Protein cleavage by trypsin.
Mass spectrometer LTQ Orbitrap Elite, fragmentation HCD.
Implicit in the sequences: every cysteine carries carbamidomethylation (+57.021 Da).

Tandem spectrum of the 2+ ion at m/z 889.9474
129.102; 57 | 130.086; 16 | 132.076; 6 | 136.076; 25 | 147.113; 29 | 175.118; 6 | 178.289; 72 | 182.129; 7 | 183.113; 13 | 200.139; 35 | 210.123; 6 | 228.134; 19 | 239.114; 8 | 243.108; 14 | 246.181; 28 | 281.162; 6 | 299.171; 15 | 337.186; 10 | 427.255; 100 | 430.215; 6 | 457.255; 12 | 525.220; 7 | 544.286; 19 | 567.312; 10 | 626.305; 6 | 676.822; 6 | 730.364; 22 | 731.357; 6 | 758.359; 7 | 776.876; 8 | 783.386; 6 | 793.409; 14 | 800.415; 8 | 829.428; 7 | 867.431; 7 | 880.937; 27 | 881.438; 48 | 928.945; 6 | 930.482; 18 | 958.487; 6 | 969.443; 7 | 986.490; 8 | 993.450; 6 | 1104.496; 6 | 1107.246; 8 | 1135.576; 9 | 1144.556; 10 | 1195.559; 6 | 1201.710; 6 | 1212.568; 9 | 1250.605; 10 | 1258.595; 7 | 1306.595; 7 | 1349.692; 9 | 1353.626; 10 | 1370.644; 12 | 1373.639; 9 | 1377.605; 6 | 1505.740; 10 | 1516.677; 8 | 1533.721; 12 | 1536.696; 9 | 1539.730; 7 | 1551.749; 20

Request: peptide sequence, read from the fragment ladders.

Given a precursor m/z of 889.9474 and a charge of 2+, the neutral mass equals 1777.880 Da.

From a start of water plus a proton (19.018), the y ions read from the C-terminal end:
y1 147.113: +128.095 = K
y2 246.181: +99.068 = V
y? 567.312: +321.131 = residues left unassigned
y? 793.409: +226.097 = a gap that fits E + P (order open)
y? 1135.576: +342.167 = a gap that fits R + W (order open)
y? 1250.605: +115.029 = D
y? 1349.692: +99.087 = V
Delta (MH+ - last y): 429.20 = residues left unassigned

We read the b series from the N-terminus, starting from a proton (1.007):
b2 228.134: +227.127 = a gap that fits A + R, or L/I + N, or Q + V (order open)
b3 299.171: +71.037 = A
b4 430.215: +131.044 = M
b? 800.415: +370.200 = residues left unassigned
b? 986.490: +186.075 = W
b? 1212.568: +226.078 = a gap that fits E + P (order open)
b? 1370.644: +158.076 = a gap that fits A + S, or G + T (order open)
b? 1533.721: +163.077 = Y
MH+ less water exceeds the last b ion by 227.16, corresponding to a gap that fits A + R, or K + V (order open)

b 800.415 plus y 1135.576 differs from the neutral mass plus two protons by 156.10 = R

Reading, N- to C-terminus: <gap 227.127>AMVDRW<gap 226.078><gap 158.076>YVK (unresolved stretches are given as masses).

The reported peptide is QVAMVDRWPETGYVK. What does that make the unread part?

QV accounts for the 227.127 gap (calc. 227.127).
PE accounts for the 226.078 gap (calc. 226.095).
TG accounts for the 158.076 gap (calc. 158.069).
The whole peptide comes to 1777.882 Da, against 1777.880 measured.

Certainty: 0.99
Fragment matches: 129.102 (y1-H2O), 130.086 (y1-NH3), 136.076 (imm. Y), 147.113 (y1), 200.139 (a2), 210.123 (b2-H2O), 228.134 (b2), 246.181 (y2), 281.162 (b3-H2O), 299.171 (b3), 430.215 (b4), 567.312 (y5), 626.305 (b6-H2O), 676.822 (b12-H2O^2+), 758.359 (b13-H2O^2+), 783.386 (b7-NH3), 793.409 (y7), 800.415 (b7), 880.937 (p-H2O^2+), 881.438 (p-NH3^2+), 958.487 (a8), 969.443 (b8-NH3), 986.490 (b8), 1135.576 (y9), 1195.559 (b10-NH3), 1212.568 (b10), 1250.605 (y10), 1349.692 (y11), 1353.626 (b12-NH3), 1370.644 (b12), 1516.677 (b13-NH3), 1533.721 (b13), 1551.749 (y13)
Further peaks fit a co-eluting peptide: NQYDNDVTVWSPQGR, 2+, precursor 889.91. Ions: 175.118 (y1), 243.108 (b2), 457.255 (y4), 544.286 (y5), 730.364 (y6), 829.428 (y7), 930.482 (y8), 1373.639 (y12), 1536.696 (y13)